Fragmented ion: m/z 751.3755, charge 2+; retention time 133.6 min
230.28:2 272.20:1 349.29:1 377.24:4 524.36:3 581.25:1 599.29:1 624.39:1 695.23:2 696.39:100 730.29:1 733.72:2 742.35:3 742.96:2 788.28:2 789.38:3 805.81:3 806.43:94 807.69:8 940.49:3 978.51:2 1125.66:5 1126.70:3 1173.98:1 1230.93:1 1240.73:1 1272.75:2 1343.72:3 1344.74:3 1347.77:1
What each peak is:
m/z 806.43: y6+
m/z 978.51: y8+ +GD
m/z 1125.66: y9+ +F
m/z 377.24: b1+ +[+229.1629]-F
m/z 524.36: b2+ +F
m/z 696.39: b4+ +GD
m/z 940.49: b6+ +PF
m/z 1240.73: b8+ +WN
m/z 789.38: y6-NH3+
m/z 349.29: a1+
m/z 742.35: precursor-H2O++
Suggested sequence: [+229.1629]-FFGDPFWNSR
Probability: 99%
Modified residues: a TMT 6/10/11-plex tag on the N-terminus; Chemical formula: C70[13C]4H97N16[15N]O17; Bond coverage: 5 of 9; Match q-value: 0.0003; Precursor neutral mass: 1500.736 Da

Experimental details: This one is from Paratrimastix pyriformis. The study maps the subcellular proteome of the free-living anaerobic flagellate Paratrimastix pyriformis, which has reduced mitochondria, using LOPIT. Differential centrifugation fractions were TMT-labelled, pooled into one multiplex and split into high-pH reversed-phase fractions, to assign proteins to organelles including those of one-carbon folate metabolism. Recorded for this sample: material: cells; tmt channels: differential centrifugation subcellular fractions (LOPIT). Peptides were generated by digestion with trypsin. Which instrument and fragmentation? Orbitrap Fusion and CID. Fragment tolerance: 0.5 m/z.